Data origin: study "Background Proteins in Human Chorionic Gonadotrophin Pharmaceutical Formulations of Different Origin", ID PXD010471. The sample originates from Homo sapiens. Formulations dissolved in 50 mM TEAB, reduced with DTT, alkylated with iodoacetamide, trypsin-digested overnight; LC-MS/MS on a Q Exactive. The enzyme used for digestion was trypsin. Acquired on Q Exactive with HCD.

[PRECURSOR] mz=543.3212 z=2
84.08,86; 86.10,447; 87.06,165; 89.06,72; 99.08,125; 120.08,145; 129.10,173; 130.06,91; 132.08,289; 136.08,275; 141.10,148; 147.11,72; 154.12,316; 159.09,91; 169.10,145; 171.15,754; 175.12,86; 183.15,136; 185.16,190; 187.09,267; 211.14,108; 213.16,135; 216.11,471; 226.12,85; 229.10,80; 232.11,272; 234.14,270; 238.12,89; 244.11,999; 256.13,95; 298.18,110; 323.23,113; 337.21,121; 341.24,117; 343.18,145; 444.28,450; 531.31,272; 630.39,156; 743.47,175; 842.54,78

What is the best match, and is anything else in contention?
GWVLVSPLSK
How sure: 0.99

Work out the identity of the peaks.
m/z 147.11: y1
m/z 234.14: y2
m/z 444.28: y4
m/z 531.31: y5
m/z 630.39: y6
m/z 743.47: y7
m/z 842.54: y8
m/z 244.11: b2
m/z 343.18: b3
m/z 129.10: y1-H2O
m/z 216.11: a2
m/z 183.15: internal PL-CO
m/z 185.16: internal VL-CO
m/z 211.14: internal PL
m/z 213.16: internal VL
m/z 84.08: imm. K-NH3
m/z 86.10: imm. L/I
m/z 159.09: imm. W

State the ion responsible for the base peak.
Assignment for m/z 244.11: b2, i.e. the first 2 residues (GW), charge 1+.

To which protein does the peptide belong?
Insulin-like growth factor-binding protein 7 (IGFBP7, Q16270), residues 231 to 240.

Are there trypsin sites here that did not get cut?
None present.